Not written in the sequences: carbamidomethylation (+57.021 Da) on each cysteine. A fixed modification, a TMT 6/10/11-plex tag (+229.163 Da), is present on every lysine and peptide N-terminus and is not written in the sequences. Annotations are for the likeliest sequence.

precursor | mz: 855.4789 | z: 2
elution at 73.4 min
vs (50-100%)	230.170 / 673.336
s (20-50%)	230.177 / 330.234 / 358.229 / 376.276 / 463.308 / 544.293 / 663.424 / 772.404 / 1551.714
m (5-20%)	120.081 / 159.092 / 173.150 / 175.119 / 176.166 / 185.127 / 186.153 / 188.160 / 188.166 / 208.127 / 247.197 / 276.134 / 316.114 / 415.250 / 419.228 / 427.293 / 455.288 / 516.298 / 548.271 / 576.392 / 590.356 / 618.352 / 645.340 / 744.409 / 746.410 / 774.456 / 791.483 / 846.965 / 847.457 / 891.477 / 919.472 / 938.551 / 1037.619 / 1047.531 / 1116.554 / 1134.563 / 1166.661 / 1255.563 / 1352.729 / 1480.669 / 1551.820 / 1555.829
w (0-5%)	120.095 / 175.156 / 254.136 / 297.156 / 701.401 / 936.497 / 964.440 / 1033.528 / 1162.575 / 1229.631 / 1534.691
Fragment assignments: 120.081 = F immonium, 230.170 = intact tag, 276.134 = int FQ, 316.114 = int GEE, 330.234 = a(1), 358.229 = b(1), 376.276 = y(1), 415.250 = b(2), 463.308 = y(2), 516.298 = a(3), 544.293 = b(3), 576.392 = y(3), 645.340 = a(4), 663.424 = y(4), 673.336 = b(4), 744.409 = a(5), 772.404 = b(5), 774.456 = y(5)-NH3, 791.483 = y(5), 846.965 = parent-NH3++, 891.477 = a(6), 919.472 = b(6), 938.551 = y(6), 1037.619 = y(7), 1047.531 = b(7), 1116.554 = b(8)-H2O, 1134.563 = b(8), 1166.661 = y(8), 1229.631 = b(9)-H2O, 1352.729 = y(10)
Suggested sequence: QGEEVFQSLSK
Confidence: firm
Modifications: only the fixed ones | Mass error: +1.8 ppm | Intensity explained: 64% | Cleavages seen: 10 of 10 | From protein: Stalled ribosome sensor GCN1 (GCN1, Q92616) | Protein positions: 2624-2634 | Protein's organism: Homo sapiens | Observed mass: 1708.943 Da

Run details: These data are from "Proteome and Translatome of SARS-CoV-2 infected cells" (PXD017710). This sample is of Homo sapiens origin. Recorded for this sample: run type: fraction series; material: cells; fraction: 4. Proteins were proteolysed with trypsin. Spectra were recorded on Q Exactive HF using HCD fragmentation.